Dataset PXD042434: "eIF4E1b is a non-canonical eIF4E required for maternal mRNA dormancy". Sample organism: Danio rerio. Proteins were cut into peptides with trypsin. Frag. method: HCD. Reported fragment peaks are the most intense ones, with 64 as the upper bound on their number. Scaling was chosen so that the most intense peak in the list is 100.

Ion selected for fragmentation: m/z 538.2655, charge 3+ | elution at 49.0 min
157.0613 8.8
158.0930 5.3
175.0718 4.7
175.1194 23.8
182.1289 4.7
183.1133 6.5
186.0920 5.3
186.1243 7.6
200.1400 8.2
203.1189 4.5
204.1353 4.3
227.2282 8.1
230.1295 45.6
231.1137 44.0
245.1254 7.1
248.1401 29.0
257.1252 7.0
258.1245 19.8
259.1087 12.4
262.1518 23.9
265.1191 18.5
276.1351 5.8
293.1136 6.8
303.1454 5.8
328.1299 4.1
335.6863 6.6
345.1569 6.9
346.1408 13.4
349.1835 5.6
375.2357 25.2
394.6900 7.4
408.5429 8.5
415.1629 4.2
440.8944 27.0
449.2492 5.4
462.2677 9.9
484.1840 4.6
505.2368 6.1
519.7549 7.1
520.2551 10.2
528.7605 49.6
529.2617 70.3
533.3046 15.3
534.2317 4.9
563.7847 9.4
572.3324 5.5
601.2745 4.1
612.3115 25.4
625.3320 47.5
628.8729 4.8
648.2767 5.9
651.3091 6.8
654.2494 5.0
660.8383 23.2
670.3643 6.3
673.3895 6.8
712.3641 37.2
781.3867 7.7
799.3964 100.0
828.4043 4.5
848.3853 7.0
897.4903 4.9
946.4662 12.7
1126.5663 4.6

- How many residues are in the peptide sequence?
  Residue count: 15.

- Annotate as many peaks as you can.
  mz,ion
158.0930,y1-17
175.1194,y1
245.1254,y2-17
262.1518,y2
265.1191,a2
293.1136,b2
335.6863,y6(2+)
349.1835,y3
408.5429,y12(3+)
440.8944,y13(3+)
449.2492,y9(2+)
462.2677,y4
533.3046,y5
563.7847,y11(2+)
612.3115,y12(2+)
660.8383,y13(2+)
670.3643,y6
897.4903,y9
1126.5663,y11

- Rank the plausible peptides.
  YEPPNDGGLHALSSR (prob. 0.99)
Probable second peptide in the scan: QFSSSYLSR [z=2] - b2 276.1351, y3 375.2357, y5 625.3320, y6 712.3641, y7 799.3964, y8 946.4662